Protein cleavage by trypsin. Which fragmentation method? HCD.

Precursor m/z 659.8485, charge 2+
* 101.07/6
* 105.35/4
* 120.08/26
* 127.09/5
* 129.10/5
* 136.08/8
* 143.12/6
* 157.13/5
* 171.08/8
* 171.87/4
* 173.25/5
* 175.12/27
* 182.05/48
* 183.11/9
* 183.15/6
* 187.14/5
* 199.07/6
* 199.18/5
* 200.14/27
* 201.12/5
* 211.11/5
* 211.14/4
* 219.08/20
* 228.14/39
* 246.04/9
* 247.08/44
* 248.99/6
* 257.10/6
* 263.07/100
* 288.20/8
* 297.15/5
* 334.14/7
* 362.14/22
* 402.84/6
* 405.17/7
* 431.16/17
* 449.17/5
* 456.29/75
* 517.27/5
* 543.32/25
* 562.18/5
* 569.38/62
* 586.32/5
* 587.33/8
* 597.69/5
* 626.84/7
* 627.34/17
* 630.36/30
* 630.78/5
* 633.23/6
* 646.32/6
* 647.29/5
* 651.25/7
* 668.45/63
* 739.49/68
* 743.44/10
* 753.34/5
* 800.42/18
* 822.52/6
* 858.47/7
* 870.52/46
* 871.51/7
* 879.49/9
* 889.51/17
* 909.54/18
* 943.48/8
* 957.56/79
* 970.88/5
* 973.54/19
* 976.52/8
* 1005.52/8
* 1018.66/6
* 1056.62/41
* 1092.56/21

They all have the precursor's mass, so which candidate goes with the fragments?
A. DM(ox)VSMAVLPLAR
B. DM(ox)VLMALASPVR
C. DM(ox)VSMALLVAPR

A, namely DM(ox)VSMAVLPLAR.

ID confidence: 0.99
Annotated peaks: 263.07 (b2+) | 957.56 (y9+) | 456.29 (y4+) | 739.49 (y7+) | 668.45 (y6+) | 569.38 (y5+) | 870.52 (y8+) | 1056.62 (y10+) | 175.12 (y1+) | 362.14 (b3+) | 219.08 (internal SM) | 431.16 (b4-H2O+) | 651.25 (b6+) | 334.14 (a3+) | 633.23 (b6-H2O+) | 199.07 (b2-CH4SO+) | 183.15 (internal LP-CO) | 449.17 (b4+) | 211.14 (internal LP)